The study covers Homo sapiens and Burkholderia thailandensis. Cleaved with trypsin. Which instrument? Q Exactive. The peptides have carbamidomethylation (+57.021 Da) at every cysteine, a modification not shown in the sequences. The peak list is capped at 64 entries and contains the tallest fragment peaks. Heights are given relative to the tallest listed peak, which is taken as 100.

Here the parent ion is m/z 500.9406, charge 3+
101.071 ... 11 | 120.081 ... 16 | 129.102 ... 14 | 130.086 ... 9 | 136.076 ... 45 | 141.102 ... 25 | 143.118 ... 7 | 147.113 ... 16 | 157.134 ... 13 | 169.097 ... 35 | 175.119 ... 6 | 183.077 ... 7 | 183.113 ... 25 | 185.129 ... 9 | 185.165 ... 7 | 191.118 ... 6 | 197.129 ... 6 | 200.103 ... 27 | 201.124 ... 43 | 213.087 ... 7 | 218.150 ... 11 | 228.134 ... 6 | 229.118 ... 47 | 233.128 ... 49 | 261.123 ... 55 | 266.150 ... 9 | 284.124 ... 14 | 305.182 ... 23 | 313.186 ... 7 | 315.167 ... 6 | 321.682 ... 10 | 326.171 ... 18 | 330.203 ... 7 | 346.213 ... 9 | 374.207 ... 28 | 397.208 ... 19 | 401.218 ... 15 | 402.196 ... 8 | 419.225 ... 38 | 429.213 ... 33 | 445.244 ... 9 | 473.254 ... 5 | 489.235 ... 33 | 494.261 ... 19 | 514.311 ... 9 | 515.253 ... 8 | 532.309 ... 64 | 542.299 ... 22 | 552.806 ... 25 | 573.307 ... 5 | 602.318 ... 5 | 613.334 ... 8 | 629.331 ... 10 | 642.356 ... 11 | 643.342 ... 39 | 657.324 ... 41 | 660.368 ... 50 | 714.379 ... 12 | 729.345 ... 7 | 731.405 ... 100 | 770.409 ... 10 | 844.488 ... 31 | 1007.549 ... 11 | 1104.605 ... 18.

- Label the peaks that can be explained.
  imm Q 101.071 | y1-18 129.102 | y1-17 130.086 | imm Y 136.076 | internal-PA-28 141.102 | y1 147.113 | internal-IA-28 157.134 | internal-PA 169.097 | internal-IA 185.129 | internal-AQ 200.103 | a2 201.124 | internal-DP 213.087 | y2 218.150 | internal-LN 228.134 | b2 229.118 | internal-PY-28 233.128 | internal-PY 261.123 | internal-PAP 266.150 | internal-DPA 284.124 | y3 305.182 | internal-IAQ 313.186 | internal-LNS 315.167 | y6-18^2+ 321.682 | b3 326.171 | internal-PYI 374.207 | b4 397.208 | y4-18 401.218 | y4-17 402.196 | y4 419.225 | internal-PAPY 429.213 | internal-APYI 445.244 | b5 494.261 | y5 532.309 | internal-PAPYI 542.299 | y10^2+ 552.806 | internal-PYIAQ 573.307 | internal-PAPYIA 613.334 | a6 629.331 | y6-18 642.356 | y6-17 643.342 | b6 657.324 | y6 660.368 | y7-17 714.379 | y7 731.405 | b7 770.409 | y8 844.488 | y9 1007.549 | y10 1104.605

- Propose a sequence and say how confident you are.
  IDPAPYIAQLNSAK (very strong, 99%)

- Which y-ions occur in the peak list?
  y1, y2, y3, y4, y5, y6, y7, y8, y9 and y10.

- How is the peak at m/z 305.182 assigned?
  m/z 305.182 represents y3, namely the last 3 residues (SAK), charge 1+.